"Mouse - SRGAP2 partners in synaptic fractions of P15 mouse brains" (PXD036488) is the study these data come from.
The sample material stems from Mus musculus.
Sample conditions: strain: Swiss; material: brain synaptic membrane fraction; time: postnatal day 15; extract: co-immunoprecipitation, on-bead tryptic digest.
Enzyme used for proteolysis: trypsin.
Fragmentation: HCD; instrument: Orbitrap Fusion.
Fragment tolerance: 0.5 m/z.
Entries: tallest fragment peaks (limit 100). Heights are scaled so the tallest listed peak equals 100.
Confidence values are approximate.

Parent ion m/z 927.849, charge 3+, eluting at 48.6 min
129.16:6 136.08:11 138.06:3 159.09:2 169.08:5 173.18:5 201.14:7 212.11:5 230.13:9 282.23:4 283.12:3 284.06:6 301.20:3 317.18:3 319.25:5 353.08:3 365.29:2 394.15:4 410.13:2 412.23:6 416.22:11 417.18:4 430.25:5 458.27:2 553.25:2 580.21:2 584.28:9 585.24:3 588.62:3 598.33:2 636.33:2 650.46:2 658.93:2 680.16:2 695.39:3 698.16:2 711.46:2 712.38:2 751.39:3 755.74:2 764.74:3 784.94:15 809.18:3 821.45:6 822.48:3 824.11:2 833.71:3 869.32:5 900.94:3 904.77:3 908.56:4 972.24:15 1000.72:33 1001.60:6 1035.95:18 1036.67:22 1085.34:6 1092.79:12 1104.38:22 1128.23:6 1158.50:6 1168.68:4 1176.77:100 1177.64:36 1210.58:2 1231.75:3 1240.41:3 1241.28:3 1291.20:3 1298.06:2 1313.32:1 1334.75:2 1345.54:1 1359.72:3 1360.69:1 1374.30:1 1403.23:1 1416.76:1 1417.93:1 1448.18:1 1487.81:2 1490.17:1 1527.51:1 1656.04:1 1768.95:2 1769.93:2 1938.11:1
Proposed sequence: LSTQPALAGPGAAPRAEASPIIQPAPATK
Estimated probability: 0.99
Lower-ranked matches: none
Modifications: none
Chemical formula: C123H205N35O38
Theoretical neutral mass: 2780.5185 Da
Bond coverage: 12 of 28
Protein match: Ubiquitin carboxyl-terminal hydrolase 8 (Usp8, Q80U87)
Protein's organism: Mus musculus
Stretches of unproven order: T3-Q4, P10-A13, P14-Q23, P24-A25, A27-K29
Labelled peaks: y3+ at 319.25; y4+ at 416.22; y6+ at 584.28; y16++ at 824.11; y20++ at 972.24; y21++ at 1000.72; y23++ at 1092.79; y24++ at 1128.23; y25++ at 1176.77; y25+++ at 784.94; y27++ at 1291.20; y28++ at 1334.75; b2+ at 201.14; b4+ at 430.25; b6+ at 598.33; b7+ at 711.46; y1-H2O+ at 129.16; y2-H2O+ at 230.13; y3-H2O+ at 301.20; y26-H2O++ at 1231.75; b4-H2O+ at 412.23; a2+ at 173.18; a10+ at 908.56; y22++ or b22++ at 1035.95; y4+ 13C at 417.18; y6+ 13C at 585.24